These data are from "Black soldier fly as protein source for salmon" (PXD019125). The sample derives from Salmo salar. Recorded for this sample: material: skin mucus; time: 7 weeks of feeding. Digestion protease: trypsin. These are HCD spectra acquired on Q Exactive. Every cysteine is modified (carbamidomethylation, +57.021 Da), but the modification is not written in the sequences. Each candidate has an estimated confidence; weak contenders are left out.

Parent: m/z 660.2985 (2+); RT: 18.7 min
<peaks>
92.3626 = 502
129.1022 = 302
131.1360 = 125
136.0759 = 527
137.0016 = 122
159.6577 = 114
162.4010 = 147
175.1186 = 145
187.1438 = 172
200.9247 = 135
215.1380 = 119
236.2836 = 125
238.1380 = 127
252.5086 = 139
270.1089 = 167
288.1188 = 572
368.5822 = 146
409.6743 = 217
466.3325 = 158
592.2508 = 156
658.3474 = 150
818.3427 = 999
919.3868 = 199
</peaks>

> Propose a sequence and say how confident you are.
ADTLTPEECQR 0.99

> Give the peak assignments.
175.1186 = y1 +R, 592.2508 = y4 +ECQ, 818.3427 = y6 +PE, 409.6743 = y6 2+, 919.3868 = y7 +T, 288.1188 = b3 +ADT, 270.1089 = b3-H2O, 187.1438 = int. TL-CO, 215.1380 = int. TL